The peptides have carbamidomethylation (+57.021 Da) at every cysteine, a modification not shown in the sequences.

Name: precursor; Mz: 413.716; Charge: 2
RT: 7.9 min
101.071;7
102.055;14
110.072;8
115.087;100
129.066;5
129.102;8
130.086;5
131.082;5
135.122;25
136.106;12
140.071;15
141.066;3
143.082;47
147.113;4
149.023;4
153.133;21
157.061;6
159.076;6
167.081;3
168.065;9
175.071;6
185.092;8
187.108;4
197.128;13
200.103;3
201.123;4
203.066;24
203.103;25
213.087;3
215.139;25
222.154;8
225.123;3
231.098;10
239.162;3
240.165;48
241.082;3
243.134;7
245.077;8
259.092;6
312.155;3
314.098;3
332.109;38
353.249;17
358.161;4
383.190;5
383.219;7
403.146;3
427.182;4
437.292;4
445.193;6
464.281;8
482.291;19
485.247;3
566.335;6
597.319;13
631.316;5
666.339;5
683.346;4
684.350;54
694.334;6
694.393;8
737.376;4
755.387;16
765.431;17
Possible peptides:
1) AASDELSK(+6) | secure, 99%
Modified residues: a heavy SILAC label on K8
Chemical formula: C27[13C]6H57N9O15
Calculated mass: 825.4175 Da
Bonds covered: 7 of 7
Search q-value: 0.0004
Taxon: Mus musculus
Order not shown by the fragments: none
Fragment matches: 153.133 y1, 240.165 y2, 353.249 y3, 482.291 y4, 597.319 y5, 684.350 y6, 755.387 y7, 143.082 b2, 135.122 y1-H2O, 136.106 y1-NH3, 222.154 y2-H2O, 464.281 y4-H2O, 666.339 y6-H2O, 737.376 y7-H2O, 115.087 a2, 131.082 int AS-CO, 141.066 int AS-H2O, 159.076 int AS, 175.071 int SD-CO, 201.123 int LS, 203.066 int SD, 215.139 int EL-CO, 225.123 int EL-H2O, 243.134 int EL, 245.077 int DE, 314.098 int SDE-H2O, 332.109 int SDE, 358.161 int DEL, 403.146 int ASDE, 445.193 int SDEL, 102.055 immonium E

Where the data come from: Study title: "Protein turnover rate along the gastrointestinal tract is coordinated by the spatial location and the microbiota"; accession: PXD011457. Taxon: Mus musculus. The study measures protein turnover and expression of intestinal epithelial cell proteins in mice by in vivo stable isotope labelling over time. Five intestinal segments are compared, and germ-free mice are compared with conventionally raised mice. Sample details: treatment: germ-free. Peptides were generated by digestion with trypsin. The fragments were produced by HCD.